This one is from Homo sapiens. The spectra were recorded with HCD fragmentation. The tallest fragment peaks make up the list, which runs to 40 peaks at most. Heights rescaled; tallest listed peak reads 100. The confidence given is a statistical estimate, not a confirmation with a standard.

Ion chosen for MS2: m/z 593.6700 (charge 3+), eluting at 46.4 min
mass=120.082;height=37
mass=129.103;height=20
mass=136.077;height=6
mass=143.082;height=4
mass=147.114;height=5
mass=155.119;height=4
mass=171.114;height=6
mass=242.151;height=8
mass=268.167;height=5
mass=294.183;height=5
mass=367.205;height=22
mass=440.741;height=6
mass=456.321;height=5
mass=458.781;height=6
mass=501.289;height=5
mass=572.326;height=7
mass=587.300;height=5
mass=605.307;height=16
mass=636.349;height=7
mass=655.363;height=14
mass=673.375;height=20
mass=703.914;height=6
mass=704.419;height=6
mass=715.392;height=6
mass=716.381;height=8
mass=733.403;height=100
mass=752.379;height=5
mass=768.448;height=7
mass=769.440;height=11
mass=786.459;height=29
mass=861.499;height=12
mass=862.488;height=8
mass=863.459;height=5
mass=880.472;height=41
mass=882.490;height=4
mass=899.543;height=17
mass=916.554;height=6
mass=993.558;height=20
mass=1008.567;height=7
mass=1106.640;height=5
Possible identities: {"KAAVMATLLFPGREFK": 0.90}
Modifications: none
Precursor error: -1.8 ppm
Matched intensity: 79%
Bond coverage: 9 of 15
From protein: Methylthioribulose-1-phosphate dehydratase (APIP, Q96GX9)
Protein positions: 119-134
Neutral mass: 1777.988 Da
Residues the ladder does not order: K1-M5, G12-E14
Peak annotations: 120.082 is Imm-F; 129.103 is y_1-H2O; 143.082 is int. AA; 147.114 is y_1; 171.114 is int. AV; 242.151 is int. AAV; 294.183 is y_2; 367.205 is y_6^2; 440.741 is y_7^2; 501.289 is b_5; 572.326 is b_6; 587.300 is int. PGREF; 636.349 is y_5; 655.363 is b_7-H2O; 673.375 is b_7; 715.392 is y_6-H2O; 716.381 is y_6-NH3; 733.403 is y_6; 768.448 is b_8-H2O; 786.459 is b_8; 880.472 is y_7; 899.543 is b_9; 993.558 is y_8; 1106.640 is y_9